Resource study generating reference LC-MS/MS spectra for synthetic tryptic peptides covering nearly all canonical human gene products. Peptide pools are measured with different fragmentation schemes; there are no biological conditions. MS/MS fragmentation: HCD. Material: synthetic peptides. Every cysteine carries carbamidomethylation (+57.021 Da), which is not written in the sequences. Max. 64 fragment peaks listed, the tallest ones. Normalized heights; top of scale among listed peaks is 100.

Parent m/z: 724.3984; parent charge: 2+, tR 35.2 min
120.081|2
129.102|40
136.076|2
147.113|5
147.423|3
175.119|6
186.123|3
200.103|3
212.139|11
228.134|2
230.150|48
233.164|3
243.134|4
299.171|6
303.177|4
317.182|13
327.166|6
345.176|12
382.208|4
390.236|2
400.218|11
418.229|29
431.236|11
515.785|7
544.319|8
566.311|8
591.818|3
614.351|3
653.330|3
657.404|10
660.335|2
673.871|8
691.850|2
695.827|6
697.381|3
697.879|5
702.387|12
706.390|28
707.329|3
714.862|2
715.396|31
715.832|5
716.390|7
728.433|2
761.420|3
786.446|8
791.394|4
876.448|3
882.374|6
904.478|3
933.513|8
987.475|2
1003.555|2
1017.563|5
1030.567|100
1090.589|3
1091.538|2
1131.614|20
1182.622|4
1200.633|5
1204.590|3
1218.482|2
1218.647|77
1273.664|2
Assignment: TKSTPFELIQQR
Probability correct: 0.99
Modified residues: none; Elemental formula: C64H106N18O20; Explained intensity: 69%; Bonds covered: 11 of 11
Annotation: 175.119: y1 | 303.177: y2 | 431.236: y3 | 544.319: y4 | 657.404: y5 | 786.446: y6 | 933.513: y7 | 1030.567: y8 | 515.785: y8^2 | 1131.614: y9 | 566.311: y9^2 | 1218.647: y10 | 673.871: y11^2 | 230.150: b2 | 317.182: b3 | 418.229: b4 | 791.394: b7 | 904.478: b8 | 1017.563: b9 | 1200.633: y10-18 | 212.139: b2-18 | 299.171: b3-18 | 400.218: b4-18 | 390.236: a4 | 715.396: prec-18^2 | 243.134: int EL | 120.081: Imm-F